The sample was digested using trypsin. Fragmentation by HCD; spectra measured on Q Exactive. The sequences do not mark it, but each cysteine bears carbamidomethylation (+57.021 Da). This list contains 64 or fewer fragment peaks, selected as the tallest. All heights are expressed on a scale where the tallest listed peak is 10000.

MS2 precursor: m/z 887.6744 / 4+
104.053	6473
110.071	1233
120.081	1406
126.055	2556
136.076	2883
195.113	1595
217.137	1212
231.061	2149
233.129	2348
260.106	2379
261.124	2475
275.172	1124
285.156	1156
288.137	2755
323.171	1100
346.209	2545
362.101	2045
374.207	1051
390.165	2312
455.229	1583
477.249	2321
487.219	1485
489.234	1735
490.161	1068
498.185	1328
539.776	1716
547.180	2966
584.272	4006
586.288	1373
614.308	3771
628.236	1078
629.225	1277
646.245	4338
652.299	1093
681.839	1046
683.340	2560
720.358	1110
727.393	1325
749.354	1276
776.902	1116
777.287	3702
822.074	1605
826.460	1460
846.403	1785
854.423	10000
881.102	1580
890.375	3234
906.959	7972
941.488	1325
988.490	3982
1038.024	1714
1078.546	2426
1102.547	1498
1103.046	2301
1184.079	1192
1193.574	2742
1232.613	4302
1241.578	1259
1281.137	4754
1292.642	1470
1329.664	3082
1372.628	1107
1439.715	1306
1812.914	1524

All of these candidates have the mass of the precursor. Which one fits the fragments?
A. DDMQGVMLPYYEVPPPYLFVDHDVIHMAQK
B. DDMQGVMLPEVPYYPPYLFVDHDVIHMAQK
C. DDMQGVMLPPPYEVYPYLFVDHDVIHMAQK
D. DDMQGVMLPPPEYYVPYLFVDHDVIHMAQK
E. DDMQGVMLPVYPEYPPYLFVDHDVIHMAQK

Candidate C, DDMQGVMLPPPYEVYPYLFVDHDVIHMAQK. Per candidate, the matched b and y ions number 26 for A, 26 for B, 32 for C, 30 for D and 26 for E.

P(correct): 0.99
Ion assignments:
imm(M)	104.053
imm(H)	110.071
imm(F)	120.081
imm(Y)	136.076
internal PP	195.113
b2	231.061
internal PY-CO	233.129
internal MQ	260.106
internal PY	261.124
y2	275.172
internal QGV	285.156
internal GVM	288.137
y3	346.209
b3	362.101
internal PYL	374.207
internal PYE	390.165
internal PPPY	455.229
y4	477.249
internal PPYE	487.219
internal PYEV	489.234
b4	490.161
y9++	539.776
b5	547.180
internal PPPYE	584.272
internal PPYEV	586.288
y5	614.308
b6-H2O	628.236
b6-NH3	629.225
b6	646.245
internal PYEVY	652.299
internal PPPYEV	683.340
y12++	720.358
y6	727.393
internal PPYEVY	749.354
y13++	776.902
b7	777.287
y20+++	822.074
y7	826.460
y21+++	854.423
b8	890.375
y15++	906.959
y8	941.488
y16++	988.490
y17++	1038.024
y9	1078.546
y18++	1102.547
y18++ M+1	1103.046
y19++	1184.079
y10	1193.574
y20++	1232.613
y21++	1281.137
y11	1292.642
y22++	1329.664
y12	1439.715
y15	1812.914